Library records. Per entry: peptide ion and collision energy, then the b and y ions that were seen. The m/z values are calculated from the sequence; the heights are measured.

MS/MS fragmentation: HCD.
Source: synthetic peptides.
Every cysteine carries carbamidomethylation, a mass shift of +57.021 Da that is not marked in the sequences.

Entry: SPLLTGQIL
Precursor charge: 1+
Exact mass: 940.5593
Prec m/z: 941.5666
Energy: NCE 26
m/z (Th) | norm. int. % | Annotation
185.092 | 2 | b2
245.186 | 2 | y2
298.176 | 25 | b3
373.245 | 3 | y3
411.260 | 31 | b4
430.266 | 1 | y4
512.308 | 39 | b5
531.314 | 18 | y5
569.329 | 13 | b6
644.398 | 16 | y6
697.388 | 91 | b7
757.482 | 3 | y7
810.472 | 100 | b8
854.535 | 3 | y8
$$$$

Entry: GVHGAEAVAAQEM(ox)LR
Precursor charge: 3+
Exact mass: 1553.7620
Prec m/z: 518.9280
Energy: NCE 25
m/z (Th) | norm. int. % | Annotation
175.119 | 12 | y1
282.644 | 2 | y4^2
288.203 | 12 | y2
294.156 | 4 | b3
311.651 | 14 | b7^2
346.673 | 36 | y5^2
351.178 | 2 | b4
361.185 | 39 | b8^2
382.192 | 49 | y6^2
396.704 | 63 | b9^2
417.711 | 35 | y7^2
422.215 | 5 | b5
432.222 | 21 | b10^2
435.238 | 25 | y3
467.245 | 4 | y8^2
496.251 | 3 | b11^2
551.257 | 10 | b6
560.773 | 4 | b12^2
564.281 | 80 | y4
622.294 | 100 | b7
634.290 | 2 | b13^2
692.340 | 86 | y5
721.363 | 81 | b8
763.377 | 59 | y6
792.400 | 55 | b9
834.414 | 45 | y7
863.437 | 13 | b10
991.496 | 2 | b11
$$$$

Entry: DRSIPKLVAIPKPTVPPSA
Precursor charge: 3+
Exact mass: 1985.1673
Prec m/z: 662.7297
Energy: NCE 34
m/z (Th) | norm. int. % | Annotation
177.087 | 4 | y2
274.140 | 26 | y3
349.203 | 2 | b6^2
359.167 | 3 | b3
371.193 | 100 | y4
398.732 | 2 | y8^2
405.745 | 12 | b7^2
455.279 | 9 | b8^2
470.261 | 2 | y5
472.251 | 29 | b4
490.798 | 6 | b9^2
539.319 | 3 | y11^2
547.340 | 6 | b10^2
569.304 | 2 | b5
659.914 | 2 | b12^2
668.361 | 6 | y7
697.399 | 16 | b6
708.440 | 4 | b13^2
709.443 | 1 | y14^2
758.964 | 2 | b14^2
796.456 | 1 | y8
808.498 | 15 | b15^2
810.483 | 7 | b7
893.509 | 16 | y9
909.552 | 4 | b8
980.589 | 5 | b9
1006.593 | 2 | y10
1077.630 | 2 | y11
1093.673 | 18 | b10
1318.821 | 2 | b12
$$$$

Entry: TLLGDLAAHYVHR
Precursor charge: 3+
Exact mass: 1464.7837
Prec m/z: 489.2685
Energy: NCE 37
m/z (Th) | norm. int. % | Annotation
175.119 | 73 | y1
215.139 | 69 | b2
312.178 | 27 | y2
356.188 | 51 | y5^2
391.706 | 22 | y6^2
411.246 | 42 | y3
427.225 | 31 | y7^2
483.767 | 33 | y8^2
541.281 | 13 | y9^2
569.791 | 44 | y10^2
574.310 | 91 | y4
626.333 | 29 | y11^2
711.369 | 100 | y5
782.406 | 100 | y6
853.443 | 81 | y7
966.527 | 15 | y8
1081.554 | 5 | y9
1138.575 | 11 | y10
$$$$